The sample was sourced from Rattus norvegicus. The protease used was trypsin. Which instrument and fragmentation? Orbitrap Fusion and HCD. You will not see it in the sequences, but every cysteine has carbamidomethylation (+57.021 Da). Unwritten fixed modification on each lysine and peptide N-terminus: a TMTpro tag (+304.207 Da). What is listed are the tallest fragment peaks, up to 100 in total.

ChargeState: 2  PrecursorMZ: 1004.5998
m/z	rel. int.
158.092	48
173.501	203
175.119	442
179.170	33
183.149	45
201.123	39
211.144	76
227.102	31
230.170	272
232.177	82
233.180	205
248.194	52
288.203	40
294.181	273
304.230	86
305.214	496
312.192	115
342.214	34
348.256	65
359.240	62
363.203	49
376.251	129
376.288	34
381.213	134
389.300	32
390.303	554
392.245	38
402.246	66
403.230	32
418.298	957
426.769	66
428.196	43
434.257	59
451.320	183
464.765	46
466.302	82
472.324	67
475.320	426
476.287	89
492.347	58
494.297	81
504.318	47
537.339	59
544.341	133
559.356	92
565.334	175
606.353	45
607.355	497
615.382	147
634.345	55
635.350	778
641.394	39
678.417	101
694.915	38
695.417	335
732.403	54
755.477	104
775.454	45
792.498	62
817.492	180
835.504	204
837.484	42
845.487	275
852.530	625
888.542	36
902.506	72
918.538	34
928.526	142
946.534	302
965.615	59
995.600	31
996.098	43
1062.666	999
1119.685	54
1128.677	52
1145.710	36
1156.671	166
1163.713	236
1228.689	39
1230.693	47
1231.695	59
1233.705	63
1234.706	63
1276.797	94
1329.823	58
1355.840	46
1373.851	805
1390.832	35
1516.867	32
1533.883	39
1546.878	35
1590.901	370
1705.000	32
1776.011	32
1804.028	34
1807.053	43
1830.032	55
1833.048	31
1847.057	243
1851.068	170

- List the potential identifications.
  1. IGCPLTPLPPVSIAIR: 99%

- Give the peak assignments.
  {"158.092": "y1-NH3", "175.119": "y1", "183.149": "internal PL-CO", "201.123": "internal SI", "211.144": "internal PL", "288.203": "y2", "294.181": "internal PPV", "305.214": "tag ion", "312.192": "internal PLT", "342.214": "y3-NH3", "359.240": "y3", "381.213": "internal PPVS", "390.303": "a1", "418.298": "b1", "426.769": "y8²⁺", "428.196": "internal GCPL", "472.324": "y4", "475.320": "b2", "494.297": "internal PPVSI", "504.318": "internal PLPPV", "559.356": "y5", "565.334": "internal PPVSIA", "607.355": "a3", "635.350": "b3", "641.394": "y6-NH3", "678.417": "y13-H2O²⁺", "732.403": "b4", "755.477": "y7", "817.492": "a5", "835.504": "y8-NH3", "845.487": "b5", "852.530": "y8", "918.538": "a6", "928.526": "b6-H2O", "946.534": "b6", "965.615": "y9", "995.600": "p-H2O²⁺", "996.098": "p-H2O²⁺ isotope", "1062.666": "y10", "1128.677": "a8", "1145.710": "y11-H2O", "1156.671": "b8", "1163.713": "y11", "1276.797": "y12", "1355.840": "y13-H2O", "1373.851": "y13", "1516.867": "y14-NH3", "1533.883": "y14", "1590.901": "y15"}

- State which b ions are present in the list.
  b1, b2, b3, b4, b5, b6 and b8.